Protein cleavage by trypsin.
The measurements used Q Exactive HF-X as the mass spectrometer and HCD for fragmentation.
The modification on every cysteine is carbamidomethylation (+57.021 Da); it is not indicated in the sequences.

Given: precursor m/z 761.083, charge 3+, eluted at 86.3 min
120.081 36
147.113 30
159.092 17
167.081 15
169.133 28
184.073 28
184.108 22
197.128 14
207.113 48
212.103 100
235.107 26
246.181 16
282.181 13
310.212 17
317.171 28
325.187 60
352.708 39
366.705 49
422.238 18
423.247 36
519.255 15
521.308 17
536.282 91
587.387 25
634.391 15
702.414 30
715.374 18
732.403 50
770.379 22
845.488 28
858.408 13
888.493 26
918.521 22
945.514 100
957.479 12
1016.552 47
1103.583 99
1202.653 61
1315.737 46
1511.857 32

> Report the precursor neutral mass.
That works out to 2280.227 Da: (m/z − 1.00728) × 3.

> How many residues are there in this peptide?
20 residues in total.

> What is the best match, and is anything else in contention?
FSPNPLNPVIVSAGWDK(gg)VVK
Estimated probability: 99%
Other contenders: none

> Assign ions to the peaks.
ion	m/z
y1	147.113
y2	246.181
y4	587.387
y5	702.414
y6	888.493
y7	945.514
y8	1016.552
y9	1103.583
y10	1202.653
y11	1315.737
y13	1511.857
y16(2+)	918.521
b2	235.107
b7	770.379
a2	207.113
internal PV-28	169.133
internal PN-28	184.108
internal PV	197.128
internal PN	212.103
internal PVI	310.212
internal NPL	325.187
internal PNPL	422.238
internal PLNPV	521.308
internal PNPLN	536.282
internal PLNPVI	634.391
immonium F	120.081
immonium W	159.092

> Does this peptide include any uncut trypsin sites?
Missed cleavages: none.

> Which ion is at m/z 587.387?
That's y4 at m/z 587.387, in other words the last 4 residues (KVVK), charge 1+.

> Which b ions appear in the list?
b2 and b7.